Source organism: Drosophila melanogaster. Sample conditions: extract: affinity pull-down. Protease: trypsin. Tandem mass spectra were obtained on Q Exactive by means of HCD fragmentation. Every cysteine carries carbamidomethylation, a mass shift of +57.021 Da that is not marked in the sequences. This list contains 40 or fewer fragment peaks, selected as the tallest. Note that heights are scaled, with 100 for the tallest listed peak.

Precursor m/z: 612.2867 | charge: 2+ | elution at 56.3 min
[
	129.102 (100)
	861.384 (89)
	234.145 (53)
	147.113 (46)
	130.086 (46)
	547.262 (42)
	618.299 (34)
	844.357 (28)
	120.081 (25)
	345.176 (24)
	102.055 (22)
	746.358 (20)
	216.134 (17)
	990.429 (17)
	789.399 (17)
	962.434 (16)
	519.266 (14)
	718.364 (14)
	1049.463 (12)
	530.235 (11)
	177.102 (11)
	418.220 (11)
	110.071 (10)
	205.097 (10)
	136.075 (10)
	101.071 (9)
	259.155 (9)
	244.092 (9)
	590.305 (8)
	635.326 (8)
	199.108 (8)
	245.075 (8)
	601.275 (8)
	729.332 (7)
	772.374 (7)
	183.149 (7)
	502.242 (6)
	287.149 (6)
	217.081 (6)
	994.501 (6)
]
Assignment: RFNEAQDESK
Est. probability: 0.99
Alternatives: none found
PTMs: none
Calculated monoisotopic mass: 1222.5578 Da
Explained intensity: 85%
Cleavages seen: 7 of 9
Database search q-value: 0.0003
From protein: ATP synthase subunit alpha, mitochondrial (blw, P35381)
Location: 230-239
Neutral mass: 1222.559 Da
Residues the ladder does not order: R1-N3
Marked peaks:
- 147.113: y1
- 234.145: y2
- 418.220: b3
- 547.262: b4
- 618.299: b5
- 746.358: b6
- 861.384: b7
- 990.429: b8
- 129.102: y1-H2O
- 130.086: y1-NH3
- 216.134: y2-H2O
- 345.176: y3-H2O
- 287.149: b2-NH3
- 530.235: b4-NH3
- 601.275: b5-NH3
- 729.332: b6-NH3
- 844.357: b7-NH3
- 519.266: a4
- 590.305: a5
- 718.364: a6
- 962.434: a8
- 217.081: int. ES
- 244.092: int. NE
- 245.075: int. DE
- 101.071: Imm-Q
- 102.055: Imm-E
- 120.081: Imm-F